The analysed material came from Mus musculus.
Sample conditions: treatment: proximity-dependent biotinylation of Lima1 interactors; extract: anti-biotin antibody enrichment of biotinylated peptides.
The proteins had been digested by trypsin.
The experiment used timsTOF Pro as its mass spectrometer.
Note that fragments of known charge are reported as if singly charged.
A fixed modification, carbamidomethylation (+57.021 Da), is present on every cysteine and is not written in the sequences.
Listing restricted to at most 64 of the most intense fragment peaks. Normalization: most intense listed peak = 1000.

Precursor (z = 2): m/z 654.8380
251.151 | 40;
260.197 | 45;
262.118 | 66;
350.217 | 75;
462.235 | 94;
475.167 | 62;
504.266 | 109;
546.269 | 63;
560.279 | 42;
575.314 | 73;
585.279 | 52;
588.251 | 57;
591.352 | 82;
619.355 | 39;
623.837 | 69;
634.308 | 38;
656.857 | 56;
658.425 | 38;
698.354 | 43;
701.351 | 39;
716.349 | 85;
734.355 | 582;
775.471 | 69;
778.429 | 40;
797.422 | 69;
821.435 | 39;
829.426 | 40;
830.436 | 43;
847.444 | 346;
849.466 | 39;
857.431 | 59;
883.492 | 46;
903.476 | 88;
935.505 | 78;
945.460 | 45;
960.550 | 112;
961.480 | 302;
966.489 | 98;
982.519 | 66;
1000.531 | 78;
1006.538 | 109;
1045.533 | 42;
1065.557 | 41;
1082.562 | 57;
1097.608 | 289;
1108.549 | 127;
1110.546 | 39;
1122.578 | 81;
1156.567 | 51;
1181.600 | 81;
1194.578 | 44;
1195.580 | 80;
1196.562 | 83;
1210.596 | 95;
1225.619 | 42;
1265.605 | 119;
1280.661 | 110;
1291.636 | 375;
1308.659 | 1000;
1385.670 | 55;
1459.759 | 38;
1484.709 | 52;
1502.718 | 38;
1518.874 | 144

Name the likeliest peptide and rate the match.
LSFNITEDELK - near certain, 99%

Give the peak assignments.
260.20 y2; 504.27 y4; 734.36 y6; 847.44 y7; 961.48 y8; 1108.55 y9; 1195.58 y10; 462.24 b4; 575.31 b5; 716.35 y6-H2O; 829.43 y7-H2O; 546.27 y9-NH3^2; 1308.66 parent; 475.17 TEDE internal

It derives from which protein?
Nucleolin (Ncl, P09405), residues 402 to 412.

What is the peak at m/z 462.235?
The m/z 462.235 peak is b4, meaning the first 4 residues (LSFN), charge 1+.

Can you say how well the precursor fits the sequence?
Theoretical m/z 654.8377; mass error +0.4 ppm.